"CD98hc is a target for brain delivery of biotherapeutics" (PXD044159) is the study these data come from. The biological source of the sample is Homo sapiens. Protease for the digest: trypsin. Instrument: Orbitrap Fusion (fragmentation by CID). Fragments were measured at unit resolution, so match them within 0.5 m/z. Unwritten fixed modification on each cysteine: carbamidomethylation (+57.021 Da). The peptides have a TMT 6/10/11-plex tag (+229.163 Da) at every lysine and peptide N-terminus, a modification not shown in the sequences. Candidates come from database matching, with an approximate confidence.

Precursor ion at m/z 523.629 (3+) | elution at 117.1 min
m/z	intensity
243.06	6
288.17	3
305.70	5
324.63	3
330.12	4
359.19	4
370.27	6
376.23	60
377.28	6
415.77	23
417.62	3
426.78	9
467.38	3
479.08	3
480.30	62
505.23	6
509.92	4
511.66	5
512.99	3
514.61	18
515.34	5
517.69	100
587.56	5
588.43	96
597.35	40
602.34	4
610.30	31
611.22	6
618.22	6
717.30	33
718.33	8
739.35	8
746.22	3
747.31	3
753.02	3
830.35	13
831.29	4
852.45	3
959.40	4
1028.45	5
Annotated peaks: 305.70 = y3++; 370.27 = y4++; 376.23 = y1; 377.28 = y1 13C; 415.77 = b5++; 426.78 = y5++; 480.30 = b6++; 514.61 = b7-H2O++; 517.69 = precursor-H2O+++; 588.43 = b8-H2O++; 597.35 = b8++; 610.30 = y3; 611.22 = y3 13C; 618.22 = b3; 717.30 = b4; 718.33 = b4 13C; 739.35 = y4; 830.35 = b5; 831.29 = b5 13C; 852.45 = y5; 959.40 = b6; 1028.45 = b7-H2O
Possible sequences:
#1 DCLVLESFK (0.99)
Modifications: only the fixed ones
Formula: C65[13C]8H119N13[15N]2O20S
Calculated monoisotopic mass: 1567.8686 Da
Matched intensity: 89%
Bonds covered: 5 of 8
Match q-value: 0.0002
Protein: Phosphatidylinositol 4-phosphate 5-kinase type-1 gamma (PIP5K1C, O60331)
Location: 305-313
Organism: Homo sapiens
Neutral mass: 1567.865 Da